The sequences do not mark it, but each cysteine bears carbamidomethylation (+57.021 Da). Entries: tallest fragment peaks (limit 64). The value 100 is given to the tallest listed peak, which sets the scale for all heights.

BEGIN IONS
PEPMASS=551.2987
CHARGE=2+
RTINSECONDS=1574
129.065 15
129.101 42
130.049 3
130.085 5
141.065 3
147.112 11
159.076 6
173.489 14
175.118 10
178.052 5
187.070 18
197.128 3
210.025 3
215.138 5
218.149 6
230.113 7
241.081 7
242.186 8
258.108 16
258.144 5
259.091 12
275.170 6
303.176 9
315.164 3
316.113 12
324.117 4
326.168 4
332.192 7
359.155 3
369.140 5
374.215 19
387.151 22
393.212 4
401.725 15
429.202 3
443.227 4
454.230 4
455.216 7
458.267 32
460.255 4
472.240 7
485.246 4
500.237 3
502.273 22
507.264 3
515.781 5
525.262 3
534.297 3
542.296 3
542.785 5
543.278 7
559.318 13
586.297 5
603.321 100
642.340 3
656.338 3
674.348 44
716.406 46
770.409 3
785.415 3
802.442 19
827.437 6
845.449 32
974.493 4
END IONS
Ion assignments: 147.112 -> y1, 218.149 -> y2, 332.192 -> y3, 460.255 -> y4, 559.318 -> y5, 674.348 -> y6, 802.442 -> y7, 401.725 -> y7^2, 458.267 -> y8^2, 515.781 -> y9^2, 187.070 -> b2, 543.278 -> b5, 642.340 -> b6, 770.409 -> b7, 129.101 -> y1-18, 130.085 -> y1-17, 315.164 -> y3-17, 443.227 -> y4-17, 656.338 -> y6-18, 785.415 -> y7-17, 393.212 -> y7-17^2, 507.264 -> y9-17^2, 525.262 -> b5-18, 159.076 -> a2, 542.296 -> p-18^2, 542.785 -> p-17^2, 472.240 -> DLKD internal
Match: ADLKDVQNAK, confident, 99%
Molecular formula: C46H80N14O17
Mass error: +0.2 ppm
Share of listed intensity explained: 39%
Cleavages seen: 9 of 9
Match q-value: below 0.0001
Measured neutral mass: 1100.583 Da
Residues whose order the peaks leave open: none
Looks chimeric with: AGEEITQAQR [z=2] - 129.065 -> b2, 175.118 -> y1, 258.108 -> b3, 303.176 -> y2, 374.215 -> y3, 387.151 -> b4, 500.237 -> b5, 502.273 -> y4, 603.321 -> y5, 716.406 -> y6, 845.449 -> y7, 974.493 -> y8

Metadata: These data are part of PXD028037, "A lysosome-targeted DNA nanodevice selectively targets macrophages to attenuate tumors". In terms of species, the sample is from Mus musculus. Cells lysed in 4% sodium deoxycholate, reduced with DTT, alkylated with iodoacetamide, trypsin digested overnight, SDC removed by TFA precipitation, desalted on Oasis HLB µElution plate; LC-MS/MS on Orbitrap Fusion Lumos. Proteins were proteolysed with trypsin. Instrument: Orbitrap Fusion Lumos (fragmentation by HCD).